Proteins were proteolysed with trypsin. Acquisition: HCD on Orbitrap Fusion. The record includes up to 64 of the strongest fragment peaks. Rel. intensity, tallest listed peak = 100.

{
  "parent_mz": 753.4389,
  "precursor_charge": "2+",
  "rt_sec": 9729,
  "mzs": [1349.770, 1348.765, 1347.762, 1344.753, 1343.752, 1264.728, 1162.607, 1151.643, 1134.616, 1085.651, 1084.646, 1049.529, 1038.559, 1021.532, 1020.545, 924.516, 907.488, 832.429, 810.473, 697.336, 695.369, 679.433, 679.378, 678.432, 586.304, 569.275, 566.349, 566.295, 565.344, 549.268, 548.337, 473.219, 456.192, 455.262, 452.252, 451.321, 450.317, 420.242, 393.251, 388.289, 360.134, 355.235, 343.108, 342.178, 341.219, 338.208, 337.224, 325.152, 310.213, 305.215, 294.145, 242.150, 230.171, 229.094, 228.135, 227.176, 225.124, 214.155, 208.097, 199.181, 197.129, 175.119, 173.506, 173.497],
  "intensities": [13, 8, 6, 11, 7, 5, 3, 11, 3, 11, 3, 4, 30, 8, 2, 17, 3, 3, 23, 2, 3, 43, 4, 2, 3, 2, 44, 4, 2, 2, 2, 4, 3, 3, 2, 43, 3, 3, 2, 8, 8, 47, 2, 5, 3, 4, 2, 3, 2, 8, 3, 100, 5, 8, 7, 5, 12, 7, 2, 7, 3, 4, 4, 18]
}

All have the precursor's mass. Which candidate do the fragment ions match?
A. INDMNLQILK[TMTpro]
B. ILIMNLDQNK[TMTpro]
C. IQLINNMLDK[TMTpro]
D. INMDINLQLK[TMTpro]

C
How many b and y ions match? 2 for A, 2 for B, 10 for C and 2 for D.

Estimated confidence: very strong, 99%
Fragment annotation: y(1) = 451.321 | y(2) = 566.349 | y(3) = 679.433 | y(4) = 810.473 | y(5) = 924.516 | y(6) = 1038.559 | y(7) = 1151.643 | y(8) = 1264.728 | b(2) = 242.150 | b(3) = 355.235 | y(2)-H2O = 548.337 | y(5)-NH3 = 907.488 | y(6)-H2O = 1020.545 | y(6)-NH3 = 1021.532 | y(7)-NH3 = 1134.616 | b(2)-NH3 = 225.124 | b(3)-H2O = 337.224 | b(3)-NH3 = 338.208 | b(6)-NH3 = 679.378 | a(2) = 214.155 | int LI-CO = 199.181 | int LI = 227.176 | int IN = 228.135 | int NN = 229.094 | int LIN = 341.219 | int INN = 342.178 | int NNM = 360.134 | int LINN = 455.262 | int INNM = 473.219 | cleaved tag = 305.215